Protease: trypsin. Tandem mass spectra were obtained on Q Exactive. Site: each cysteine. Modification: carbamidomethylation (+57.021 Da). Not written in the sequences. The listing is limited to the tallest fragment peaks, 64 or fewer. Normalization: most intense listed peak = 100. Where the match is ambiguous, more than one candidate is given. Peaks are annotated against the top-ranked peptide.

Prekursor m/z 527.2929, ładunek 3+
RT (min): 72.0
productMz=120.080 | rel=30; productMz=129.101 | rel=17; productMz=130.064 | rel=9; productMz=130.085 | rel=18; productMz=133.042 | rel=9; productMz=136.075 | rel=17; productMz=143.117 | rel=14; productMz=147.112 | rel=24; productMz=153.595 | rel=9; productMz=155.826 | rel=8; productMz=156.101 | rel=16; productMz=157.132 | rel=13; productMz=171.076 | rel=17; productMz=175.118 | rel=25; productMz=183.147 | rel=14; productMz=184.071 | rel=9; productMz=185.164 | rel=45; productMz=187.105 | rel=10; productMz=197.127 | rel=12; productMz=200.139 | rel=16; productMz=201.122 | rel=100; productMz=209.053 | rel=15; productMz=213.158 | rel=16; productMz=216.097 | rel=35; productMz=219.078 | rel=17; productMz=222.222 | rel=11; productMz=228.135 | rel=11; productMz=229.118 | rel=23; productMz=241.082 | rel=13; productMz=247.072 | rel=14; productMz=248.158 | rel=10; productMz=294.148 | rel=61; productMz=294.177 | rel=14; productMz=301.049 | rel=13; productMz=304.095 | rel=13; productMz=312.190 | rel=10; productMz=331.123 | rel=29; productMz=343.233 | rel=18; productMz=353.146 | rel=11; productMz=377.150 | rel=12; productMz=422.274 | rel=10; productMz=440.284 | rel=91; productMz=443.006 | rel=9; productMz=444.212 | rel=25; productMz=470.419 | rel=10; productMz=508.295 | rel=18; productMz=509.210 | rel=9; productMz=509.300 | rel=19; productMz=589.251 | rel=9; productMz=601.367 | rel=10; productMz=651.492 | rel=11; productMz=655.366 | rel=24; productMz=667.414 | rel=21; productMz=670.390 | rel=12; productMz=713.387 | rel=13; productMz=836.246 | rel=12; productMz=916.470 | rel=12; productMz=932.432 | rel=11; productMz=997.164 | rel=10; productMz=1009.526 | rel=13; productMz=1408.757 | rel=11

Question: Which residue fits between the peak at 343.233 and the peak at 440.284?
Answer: That is a gap of 97.051, so it matches proline (P) (residue mass 97.053).

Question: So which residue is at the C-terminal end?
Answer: Residue: lysine (K).

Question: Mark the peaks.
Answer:
440.28: y4
216.10: b2
331.12: b3
444.21: b4
147.11: y1
667.41: y6
130.09: y1-NH3
343.23: y3
129.10: y1-H2O
422.27: y4-H2O

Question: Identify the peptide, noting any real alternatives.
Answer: {"NTDIVQELNLPPVK": 0.99}

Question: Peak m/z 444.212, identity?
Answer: m/z 444.212, ion b4, the first 4 residues (NTDI), charge 1+.